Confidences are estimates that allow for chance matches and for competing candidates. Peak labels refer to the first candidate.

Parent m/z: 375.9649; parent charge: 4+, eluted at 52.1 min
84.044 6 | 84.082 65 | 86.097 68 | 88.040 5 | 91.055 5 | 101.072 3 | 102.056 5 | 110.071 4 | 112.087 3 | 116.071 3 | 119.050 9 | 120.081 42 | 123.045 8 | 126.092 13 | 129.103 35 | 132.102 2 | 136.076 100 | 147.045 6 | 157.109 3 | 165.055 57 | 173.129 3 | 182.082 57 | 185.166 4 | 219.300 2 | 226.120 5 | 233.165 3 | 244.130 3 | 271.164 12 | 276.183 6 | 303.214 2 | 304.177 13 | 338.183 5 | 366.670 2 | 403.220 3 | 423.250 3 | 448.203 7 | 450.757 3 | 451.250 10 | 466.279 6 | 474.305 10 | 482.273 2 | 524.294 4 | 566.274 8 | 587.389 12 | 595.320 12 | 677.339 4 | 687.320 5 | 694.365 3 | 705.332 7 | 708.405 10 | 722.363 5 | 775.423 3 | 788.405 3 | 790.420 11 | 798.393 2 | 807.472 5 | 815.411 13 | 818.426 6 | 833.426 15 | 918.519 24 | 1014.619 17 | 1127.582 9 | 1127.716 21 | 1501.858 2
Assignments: 84.044 (Imm-E-H2O), 84.082 (Imm-K-NH3), 86.097 (Imm-L/I), 88.040 (Imm-D), 102.056 (Imm-E), 112.087 (Imm-R-NH3), 120.081 (Imm-F), 136.076 (Imm-Y), 182.082 (y1), 244.130 (DK internal), 276.183 (a2), 304.177 (b2), 338.183 (y2), 423.250 (a3), 451.250 (b3), 466.279 (y3), 566.274 (b4), 595.320 (y4), 677.339 (b5-NH3), 694.365 (b5), 708.405 (y5), 775.423 (b6-H2O), 807.472 (y6)
First choice: RFFDKVIEKRY
Match probability: 99%
PTMs: none
Formula: C71H109N19O17
Precursor mass error: +3.7 ppm
Intensity explained: 55%
Protein: Rab-like protein 3 (RABL3, Q5HYI8)
Protein's organism: Homo sapiens
Precursor neutral mass: 1499.830 Da

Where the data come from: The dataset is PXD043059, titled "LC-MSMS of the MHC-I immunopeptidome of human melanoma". The material is from Homo sapiens. The sample: extract: MHC class I immunoprecipitated peptides. No digest: the peptides were measured without adding a protease. The instrument used was orbitrap.